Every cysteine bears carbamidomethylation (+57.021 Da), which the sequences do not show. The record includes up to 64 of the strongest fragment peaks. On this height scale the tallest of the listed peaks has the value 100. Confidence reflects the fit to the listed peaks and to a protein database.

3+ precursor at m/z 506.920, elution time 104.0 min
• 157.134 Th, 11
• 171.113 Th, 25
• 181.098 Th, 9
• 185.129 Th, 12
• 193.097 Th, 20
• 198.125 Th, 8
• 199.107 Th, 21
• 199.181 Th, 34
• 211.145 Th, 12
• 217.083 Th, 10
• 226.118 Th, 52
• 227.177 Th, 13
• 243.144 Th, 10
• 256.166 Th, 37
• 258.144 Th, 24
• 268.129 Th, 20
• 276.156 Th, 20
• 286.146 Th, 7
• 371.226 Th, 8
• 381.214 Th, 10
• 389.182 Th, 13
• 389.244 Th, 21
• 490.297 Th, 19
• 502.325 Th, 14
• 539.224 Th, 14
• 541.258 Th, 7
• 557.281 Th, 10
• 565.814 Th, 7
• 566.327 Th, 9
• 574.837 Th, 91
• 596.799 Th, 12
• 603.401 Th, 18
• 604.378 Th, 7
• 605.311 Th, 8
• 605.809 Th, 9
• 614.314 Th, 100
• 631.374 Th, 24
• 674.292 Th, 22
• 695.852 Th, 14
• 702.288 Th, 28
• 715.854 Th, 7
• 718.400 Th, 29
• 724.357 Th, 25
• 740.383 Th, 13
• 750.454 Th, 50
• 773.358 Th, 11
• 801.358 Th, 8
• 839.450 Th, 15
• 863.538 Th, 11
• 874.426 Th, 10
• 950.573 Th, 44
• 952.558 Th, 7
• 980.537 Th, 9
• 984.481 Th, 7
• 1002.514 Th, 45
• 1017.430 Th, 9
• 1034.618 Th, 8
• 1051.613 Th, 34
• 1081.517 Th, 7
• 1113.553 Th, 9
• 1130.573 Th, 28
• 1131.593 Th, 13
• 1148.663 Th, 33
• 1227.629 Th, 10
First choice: unknown
Precursor neutral mass: 1517.738 Da

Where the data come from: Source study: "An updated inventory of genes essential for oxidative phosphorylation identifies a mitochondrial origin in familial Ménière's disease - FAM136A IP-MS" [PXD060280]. Organism of origin: Homo sapiens. The protease used was trypsin. Fragmentation: HCD; instrument: Orbitrap Exploris 480.